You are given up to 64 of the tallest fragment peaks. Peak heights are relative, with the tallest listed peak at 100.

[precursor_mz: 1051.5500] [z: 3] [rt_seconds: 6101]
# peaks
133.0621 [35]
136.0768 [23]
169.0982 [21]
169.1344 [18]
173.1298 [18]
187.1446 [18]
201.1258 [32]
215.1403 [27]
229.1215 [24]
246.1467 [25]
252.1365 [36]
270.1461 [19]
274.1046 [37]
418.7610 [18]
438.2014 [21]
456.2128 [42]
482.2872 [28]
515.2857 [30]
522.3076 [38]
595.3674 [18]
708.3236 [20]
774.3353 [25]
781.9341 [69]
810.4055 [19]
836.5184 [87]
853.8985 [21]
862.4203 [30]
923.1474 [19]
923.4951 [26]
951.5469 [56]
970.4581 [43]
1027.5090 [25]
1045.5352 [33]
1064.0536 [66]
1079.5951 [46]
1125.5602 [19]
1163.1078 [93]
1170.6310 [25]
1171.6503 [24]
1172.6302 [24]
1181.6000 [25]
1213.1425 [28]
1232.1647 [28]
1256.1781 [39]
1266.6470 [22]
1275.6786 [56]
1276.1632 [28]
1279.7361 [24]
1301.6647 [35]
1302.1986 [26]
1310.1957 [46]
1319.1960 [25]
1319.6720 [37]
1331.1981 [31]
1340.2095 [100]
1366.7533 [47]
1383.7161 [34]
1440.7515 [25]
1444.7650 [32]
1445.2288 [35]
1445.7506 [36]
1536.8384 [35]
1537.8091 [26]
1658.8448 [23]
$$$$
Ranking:
1. EGSLSPASVGSDTLSDLGISSLQDGLALH[Carbamidomethyl]IR - 0.40
Neutral mass: 3151.628 Da
Matched peaks: {"y26++": 1340.2095, "y22++": 1163.1078, "y7+": 836.5184, "y8+": 951.5469, "y12+": 1366.7533, "y9+": 1079.5951, "b5-H2O+": 456.2128, "y24++": 1256.1781, "b3+": 274.1046, "y14+": 1536.8384, "y27++": 1383.7161, "prec-H2O+++": 1045.5352, "y26-H2O++": 1331.1981, "y3+": 482.2872, "y11+": 1279.7361, "b9-H2O+": 810.4055, "y7++": 418.7610, "y4+": 595.3674}

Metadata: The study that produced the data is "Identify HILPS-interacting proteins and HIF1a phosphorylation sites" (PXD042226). Biological source: Homo sapiens. Recorded for this sample: material: RNA pull-down eluate; treatment: bait: biotinylated antisense HILPS RNA (control). The enzyme used for digestion was trypsin. The instrument was Q Exactive, and the fragmentation method was HCD.